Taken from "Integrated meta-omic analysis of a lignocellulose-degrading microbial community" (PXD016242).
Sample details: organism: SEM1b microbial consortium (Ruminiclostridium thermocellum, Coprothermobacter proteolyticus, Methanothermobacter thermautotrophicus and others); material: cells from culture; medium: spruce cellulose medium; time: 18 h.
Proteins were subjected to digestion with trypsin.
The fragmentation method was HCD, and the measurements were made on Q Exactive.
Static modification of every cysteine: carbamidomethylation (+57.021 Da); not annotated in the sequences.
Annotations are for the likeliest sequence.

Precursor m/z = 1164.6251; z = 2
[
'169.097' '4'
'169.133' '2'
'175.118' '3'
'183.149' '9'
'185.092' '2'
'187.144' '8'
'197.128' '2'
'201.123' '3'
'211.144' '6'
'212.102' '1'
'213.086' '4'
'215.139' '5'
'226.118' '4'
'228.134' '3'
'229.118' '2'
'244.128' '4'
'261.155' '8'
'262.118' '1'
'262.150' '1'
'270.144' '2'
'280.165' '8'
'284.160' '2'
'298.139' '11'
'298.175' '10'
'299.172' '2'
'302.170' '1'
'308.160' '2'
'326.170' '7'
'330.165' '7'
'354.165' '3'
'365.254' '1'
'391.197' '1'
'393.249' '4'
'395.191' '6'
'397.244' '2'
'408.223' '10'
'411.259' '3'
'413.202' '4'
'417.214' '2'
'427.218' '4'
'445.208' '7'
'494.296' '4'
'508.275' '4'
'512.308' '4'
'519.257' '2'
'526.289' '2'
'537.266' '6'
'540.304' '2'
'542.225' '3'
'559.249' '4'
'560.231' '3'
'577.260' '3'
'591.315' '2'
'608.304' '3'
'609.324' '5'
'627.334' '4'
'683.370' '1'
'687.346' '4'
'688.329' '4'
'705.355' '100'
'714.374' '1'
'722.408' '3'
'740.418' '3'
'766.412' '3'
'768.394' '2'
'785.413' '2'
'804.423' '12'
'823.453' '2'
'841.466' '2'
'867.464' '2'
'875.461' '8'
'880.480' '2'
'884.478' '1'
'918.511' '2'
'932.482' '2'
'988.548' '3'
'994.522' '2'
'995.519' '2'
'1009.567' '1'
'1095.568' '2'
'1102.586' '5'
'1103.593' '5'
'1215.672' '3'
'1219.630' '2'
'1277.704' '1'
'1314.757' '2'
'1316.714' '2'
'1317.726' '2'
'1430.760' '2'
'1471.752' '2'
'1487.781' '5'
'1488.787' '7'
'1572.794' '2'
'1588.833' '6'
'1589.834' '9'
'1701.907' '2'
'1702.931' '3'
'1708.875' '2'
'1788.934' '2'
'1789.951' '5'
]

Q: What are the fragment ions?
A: 261.155 y2, 408.223 y3, 537.266 y4, 608.304 y5, 705.355 y6, 804.423 y7, 875.461 y8, 988.548 y9, 1102.586 y10, 1215.672 y11, 1316.714 y12, 1430.760 y13, 1487.781 y14, 1588.833 y15, 1701.907 y16, 1788.934 y17, 215.139 b2, 330.165 b3, 427.218 b4, 540.304 b5, 627.334 b6, 740.418 b7, 841.466 b8, 244.128 y2-17, 391.197 y3-17, 519.257 y4-18, 687.346 y6-18, 688.329 y6-17, 197.128 b2-18, 609.324 b6-18, 722.408 b7-18, 823.453 b8-18, 880.480 b9-18, 994.522 b10-18, 1095.568 b11-18, 1702.931 b17-18, 187.144 a2, 302.170 a3, 512.308 a5, 169.097 int PA, 183.149 int PL-28, 185.092 int DP-28, 201.123 int LS, 211.144 int PL, 213.086 int DP, 228.134 int IN, 229.118 int ID, 262.118 int FN, 280.165 int PLS-18, 298.139 int PAE, 298.175 int PLS, 299.172 int NLA, 326.170 int IDP, 411.259 int PLSL, 413.202 int DPLS, 445.208 int PAEF, 559.249 int PAEFN, 995.519 b10-18 M+1, 1103.593 y10 M+1, 1317.726 y12 M+1, 1488.787 y14 M+1, 1589.834 y15 M+1

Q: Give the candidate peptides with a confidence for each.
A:
1. TIDPLSLTGNTINLAVPAEFNK (firm)

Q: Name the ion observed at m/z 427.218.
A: The m/z 427.218 peak is b4, meaning the first 4 residues (TIDP), charge 1+.

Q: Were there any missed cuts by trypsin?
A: Zero missed sites.

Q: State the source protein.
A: Chromosomal replication initiator protein DnaA (dnaA, A3DHZ4, Acetivibrio thermocellus), residues 31 to 52.